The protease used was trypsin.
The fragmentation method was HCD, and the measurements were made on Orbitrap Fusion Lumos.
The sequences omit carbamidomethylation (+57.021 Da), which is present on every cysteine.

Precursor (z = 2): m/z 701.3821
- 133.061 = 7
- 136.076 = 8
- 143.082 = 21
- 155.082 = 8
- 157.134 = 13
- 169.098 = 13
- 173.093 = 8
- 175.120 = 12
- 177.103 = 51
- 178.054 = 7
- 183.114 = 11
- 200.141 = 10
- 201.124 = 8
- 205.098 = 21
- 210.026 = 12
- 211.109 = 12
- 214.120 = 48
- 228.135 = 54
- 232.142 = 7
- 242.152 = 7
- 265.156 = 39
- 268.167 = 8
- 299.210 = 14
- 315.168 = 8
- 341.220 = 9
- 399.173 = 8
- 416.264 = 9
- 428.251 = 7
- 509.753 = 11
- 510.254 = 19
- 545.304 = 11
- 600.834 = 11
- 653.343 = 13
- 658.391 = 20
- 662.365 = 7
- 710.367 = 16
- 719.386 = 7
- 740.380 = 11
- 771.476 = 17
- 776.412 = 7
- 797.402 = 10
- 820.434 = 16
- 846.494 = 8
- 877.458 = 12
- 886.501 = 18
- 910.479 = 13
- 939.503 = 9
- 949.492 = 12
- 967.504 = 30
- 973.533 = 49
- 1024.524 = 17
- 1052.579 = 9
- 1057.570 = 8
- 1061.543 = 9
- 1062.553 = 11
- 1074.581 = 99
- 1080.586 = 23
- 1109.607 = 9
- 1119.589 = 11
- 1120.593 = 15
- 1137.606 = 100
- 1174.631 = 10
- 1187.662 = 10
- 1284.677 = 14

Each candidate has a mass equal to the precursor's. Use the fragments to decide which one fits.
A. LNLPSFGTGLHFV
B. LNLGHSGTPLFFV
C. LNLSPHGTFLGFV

C - LNLSPHGTFLGFV.

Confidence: 99%
Fragment matches: 200.141 = a2; 211.109 = b2-NH3; 228.135 = b2; 265.156 = y2; 315.168 = int NLS; 341.220 = b3; 428.251 = b4; 653.343 = int PHGTFL; 662.365 = b6; 719.386 = b7; 820.434 = b8; 877.458 = y8; 939.503 = a9; 949.492 = b9-H2O; 967.504 = b9; 1061.543 = y10; 1062.553 = y10 iso1; 1080.586 = b10; 1109.607 = a11; 1119.589 = b11-H2O; 1120.593 = b11-NH3; 1137.606 = b11; 1174.631 = y11; 1284.677 = b12